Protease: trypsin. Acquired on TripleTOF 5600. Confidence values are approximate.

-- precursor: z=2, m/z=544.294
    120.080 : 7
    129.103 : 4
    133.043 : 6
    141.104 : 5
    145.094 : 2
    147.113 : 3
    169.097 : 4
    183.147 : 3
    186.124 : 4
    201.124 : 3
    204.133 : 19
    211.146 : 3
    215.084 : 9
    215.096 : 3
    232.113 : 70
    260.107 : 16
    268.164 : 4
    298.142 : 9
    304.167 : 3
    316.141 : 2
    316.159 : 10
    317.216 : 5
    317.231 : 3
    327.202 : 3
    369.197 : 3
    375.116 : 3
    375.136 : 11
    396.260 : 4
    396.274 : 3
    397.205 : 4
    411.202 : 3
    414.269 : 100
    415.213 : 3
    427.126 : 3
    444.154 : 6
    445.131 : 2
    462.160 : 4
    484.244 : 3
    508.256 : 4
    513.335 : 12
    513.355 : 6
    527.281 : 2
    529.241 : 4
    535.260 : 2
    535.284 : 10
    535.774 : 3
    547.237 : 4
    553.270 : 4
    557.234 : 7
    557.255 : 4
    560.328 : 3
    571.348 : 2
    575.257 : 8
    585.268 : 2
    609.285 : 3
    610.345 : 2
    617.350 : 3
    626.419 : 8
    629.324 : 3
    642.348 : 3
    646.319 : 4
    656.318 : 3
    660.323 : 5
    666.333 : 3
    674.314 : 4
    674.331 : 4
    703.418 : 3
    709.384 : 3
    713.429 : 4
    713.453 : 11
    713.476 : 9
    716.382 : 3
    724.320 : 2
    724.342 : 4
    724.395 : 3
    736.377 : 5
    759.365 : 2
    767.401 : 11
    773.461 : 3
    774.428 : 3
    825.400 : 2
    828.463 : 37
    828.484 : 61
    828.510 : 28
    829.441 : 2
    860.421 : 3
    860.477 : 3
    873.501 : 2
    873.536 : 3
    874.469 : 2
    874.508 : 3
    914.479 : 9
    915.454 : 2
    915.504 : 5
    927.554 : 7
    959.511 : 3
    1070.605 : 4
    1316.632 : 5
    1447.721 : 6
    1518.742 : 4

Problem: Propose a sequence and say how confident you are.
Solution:
* C[Carbamidomethyl]VDSLVPIGK [almost certain, 99%]

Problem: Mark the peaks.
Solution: 147.113 is y1; 204.133 is y2; 317.216 is y3; 414.269 is y4; 513.335 is y5; 626.419 is y6; 713.453 is y7; 828.484 is y8; 927.554 is y9; 260.107 is b2; 375.136 is b3; 462.160 is b4; 575.257 is b5; 674.314 is b6; 129.103 is y1-H2O; 186.124 is y2-H2O; 396.260 is y4-H2O; 444.154 is b4-H2O; 557.234 is b5-H2O; 656.318 is b6-H2O; 133.043 is a1; 232.113 is a2; 646.319 is a6; 535.284 is prec-H2O++; 535.774 is prec-NH3++; 201.124 is internal-SL; 268.164 is internal-PIG

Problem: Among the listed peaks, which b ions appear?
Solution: b2, b3, b4, b5 and b6.

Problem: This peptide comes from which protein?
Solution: ATP synthase subunit alpha (A0AAF5DFQ2), residues 178 to 187 (not unique: other genes encoding it, 1).

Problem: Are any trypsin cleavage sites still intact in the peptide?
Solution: Missed sites: 0.